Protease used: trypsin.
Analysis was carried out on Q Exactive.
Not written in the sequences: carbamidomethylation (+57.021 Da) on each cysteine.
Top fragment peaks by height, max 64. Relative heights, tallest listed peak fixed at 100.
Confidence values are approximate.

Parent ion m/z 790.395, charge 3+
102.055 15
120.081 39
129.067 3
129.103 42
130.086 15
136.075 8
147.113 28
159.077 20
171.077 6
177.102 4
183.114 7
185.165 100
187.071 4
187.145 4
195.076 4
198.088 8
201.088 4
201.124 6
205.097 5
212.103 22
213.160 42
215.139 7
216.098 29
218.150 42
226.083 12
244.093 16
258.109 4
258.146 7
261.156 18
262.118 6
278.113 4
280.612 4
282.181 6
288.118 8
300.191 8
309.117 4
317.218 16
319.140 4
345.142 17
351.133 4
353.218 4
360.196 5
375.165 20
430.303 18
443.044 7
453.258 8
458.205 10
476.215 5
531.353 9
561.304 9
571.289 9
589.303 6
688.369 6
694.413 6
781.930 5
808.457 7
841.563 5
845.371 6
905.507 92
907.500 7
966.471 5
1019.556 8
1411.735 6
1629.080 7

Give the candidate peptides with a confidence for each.
VLSAEGFNTSTNENPNYTLVAK, 99%

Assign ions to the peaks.
185.165 a2 | 905.507 y8 | 218.150 y2 | 213.160 b2 | 129.103 y1-H2O | 120.081 imm(F) | 216.098 int. NT | 147.113 y1 | 212.103 int. NP | 159.077 int. SA | 375.165 int. PNY | 430.303 y4 | 345.142 int. TNE | 244.093 int. NE | 317.218 y3 | 130.086 y1-NH3 | 102.055 imm(E) | 226.083 int. NE-H2O | 531.353 y5 | 1019.556 y9 | 453.258 y8²⁺ | 136.075 imm(Y) | 300.191 b3 | 288.118 int. SAE | 198.088 int. NT-H2O | 215.139 int. TL | 808.457 y7 | 688.369 int. PNYTLV | 694.413 y6 | 282.181 b3-H2O | 201.124 y2-NH3 | 262.118 int. FN | 205.097 int. GF | 476.215 int. PNYT | 258.109 int. AEG | 177.102 int. GF-CO | 278.113 int. NY | 187.071 int. EG | 353.218 b4-H2O | 319.140 int. GFN | 201.088 int. AE | 187.145 int. TL-CO

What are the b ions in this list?
b2 and b3.